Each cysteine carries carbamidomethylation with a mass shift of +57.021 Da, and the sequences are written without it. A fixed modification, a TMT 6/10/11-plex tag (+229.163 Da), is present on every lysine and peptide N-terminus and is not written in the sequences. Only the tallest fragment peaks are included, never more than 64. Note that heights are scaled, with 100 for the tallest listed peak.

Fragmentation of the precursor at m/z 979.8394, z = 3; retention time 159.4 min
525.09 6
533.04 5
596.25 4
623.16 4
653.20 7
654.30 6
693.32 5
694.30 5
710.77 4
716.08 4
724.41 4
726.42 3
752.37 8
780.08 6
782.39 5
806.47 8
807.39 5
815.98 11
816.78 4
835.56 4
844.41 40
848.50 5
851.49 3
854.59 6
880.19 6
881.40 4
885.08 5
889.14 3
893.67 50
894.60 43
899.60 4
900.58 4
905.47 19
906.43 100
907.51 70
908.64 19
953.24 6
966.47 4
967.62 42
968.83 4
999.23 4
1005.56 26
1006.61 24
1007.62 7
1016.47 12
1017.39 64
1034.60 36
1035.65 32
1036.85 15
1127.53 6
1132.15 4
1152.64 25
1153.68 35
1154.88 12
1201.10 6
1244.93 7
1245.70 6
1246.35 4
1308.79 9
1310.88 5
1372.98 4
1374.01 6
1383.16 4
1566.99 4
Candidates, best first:
  VCGFLVEPIQGEAGVFVPDDGYLAR (confidence 0.90)
Modified residues: only the fixed ones
Formula: C131[13C]4H206N31[15N]O39S
Mass error: +0.6 ppm
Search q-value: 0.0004
Order taken from the database: V1-F4, P8-E12, P18-D19, D20-R25
Peak labels: 693.32 -> b4 | 694.30 -> y6 | 780.08 -> b12^2 | 806.47 -> b5 | 807.39 -> b5 13C | 844.41 -> b14^2 | 893.67 -> b15^2 | 905.47 -> b6 | 906.43 -> y8 | 907.51 -> y8 13C | 1005.56 -> y9 | 1016.47 -> b17^2 or b7-H2O | 1017.39 -> y19^2 | 1034.60 -> b7 | 1152.64 -> y10 | 1308.79 -> y12

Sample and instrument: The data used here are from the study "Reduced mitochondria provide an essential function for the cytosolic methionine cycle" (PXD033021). Sample source (organism): Paratrimastix pyriformis. The sample: material: cells; tmt channels: differential centrifugation subcellular fractions (LOPIT). Enzymatic digestion was performed using trypsin. Fragment spectra were generated by CID and measured on Orbitrap Fusion. The fragment scans are low resolution (about ±0.5 m/z).